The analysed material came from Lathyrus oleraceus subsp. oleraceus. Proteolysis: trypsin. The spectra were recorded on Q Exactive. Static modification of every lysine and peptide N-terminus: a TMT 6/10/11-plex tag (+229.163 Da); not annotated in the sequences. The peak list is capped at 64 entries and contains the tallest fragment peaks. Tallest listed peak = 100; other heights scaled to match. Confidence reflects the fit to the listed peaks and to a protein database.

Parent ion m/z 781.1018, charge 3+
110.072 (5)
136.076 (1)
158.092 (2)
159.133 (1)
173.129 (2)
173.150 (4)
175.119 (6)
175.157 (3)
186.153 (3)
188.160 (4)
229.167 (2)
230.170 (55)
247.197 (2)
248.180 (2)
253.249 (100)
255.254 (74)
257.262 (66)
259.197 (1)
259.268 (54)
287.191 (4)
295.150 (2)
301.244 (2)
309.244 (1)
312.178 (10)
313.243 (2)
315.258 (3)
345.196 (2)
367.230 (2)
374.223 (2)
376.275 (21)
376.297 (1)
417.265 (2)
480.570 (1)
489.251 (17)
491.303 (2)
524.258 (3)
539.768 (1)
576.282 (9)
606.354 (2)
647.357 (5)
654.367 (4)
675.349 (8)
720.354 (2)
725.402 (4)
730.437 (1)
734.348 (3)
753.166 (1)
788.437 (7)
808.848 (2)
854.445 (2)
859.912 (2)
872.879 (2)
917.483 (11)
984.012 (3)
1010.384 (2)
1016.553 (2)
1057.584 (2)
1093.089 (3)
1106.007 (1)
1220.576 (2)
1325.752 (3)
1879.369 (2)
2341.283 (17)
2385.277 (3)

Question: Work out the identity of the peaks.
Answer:
376.28 → y(1)
491.30 → y(2)
654.37 → y(3)
725.40 → y(4)
854.45 → y(5)
606.35 → y(6)(2+)
1325.75 → y(7)
287.19 → b(1)
374.22 → b(2)
489.25 → b(3)
576.28 → b(4)
675.35 → b(5)
788.44 → b(6)
917.48 → b(7)
1016.55 → b(8)
259.20 → a(1)
647.36 → a(5)
2341.28 → prec
136.08 → immonium Y
230.17 → cleaved tag

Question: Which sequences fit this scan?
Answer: GSDSVLEVNKEAYDK (confidence 0.99)

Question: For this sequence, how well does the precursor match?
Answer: Theoretical m/z = 781.1000, thus error = +2.3 ppm.

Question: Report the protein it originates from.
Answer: Phytocyanin domain-containing protein (KIW84_044265, A0A9D4XKN2, Pisum sativum), residues 60 to 74.